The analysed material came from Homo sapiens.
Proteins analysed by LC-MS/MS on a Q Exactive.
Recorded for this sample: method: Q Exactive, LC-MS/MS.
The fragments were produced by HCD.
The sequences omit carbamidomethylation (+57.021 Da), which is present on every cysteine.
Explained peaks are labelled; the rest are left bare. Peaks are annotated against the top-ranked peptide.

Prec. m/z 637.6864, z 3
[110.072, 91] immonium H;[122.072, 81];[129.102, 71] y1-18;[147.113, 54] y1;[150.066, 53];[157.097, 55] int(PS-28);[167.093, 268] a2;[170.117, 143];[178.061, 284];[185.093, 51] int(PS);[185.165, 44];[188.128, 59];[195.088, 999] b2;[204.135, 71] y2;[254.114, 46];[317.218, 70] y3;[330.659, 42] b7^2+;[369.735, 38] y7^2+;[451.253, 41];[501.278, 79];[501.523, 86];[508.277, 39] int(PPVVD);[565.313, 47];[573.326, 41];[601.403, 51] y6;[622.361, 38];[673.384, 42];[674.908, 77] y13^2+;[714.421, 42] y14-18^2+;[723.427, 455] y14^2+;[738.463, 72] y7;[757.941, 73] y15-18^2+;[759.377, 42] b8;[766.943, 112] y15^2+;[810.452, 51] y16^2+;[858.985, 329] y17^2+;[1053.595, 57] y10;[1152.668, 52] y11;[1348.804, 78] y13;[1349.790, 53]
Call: GHPSSPPVVDTVHGKVLGK (high, 99%)
PTMs: none; Calculated mass: 1910.0374 Da; Precursor error: -0.0 ppm; Explained intensity: 75%; Organism: Homo sapiens; Measured neutral mass: 1910.037 Da; Residues the ladder does not order: G1-H2, D10-V12, G14-V16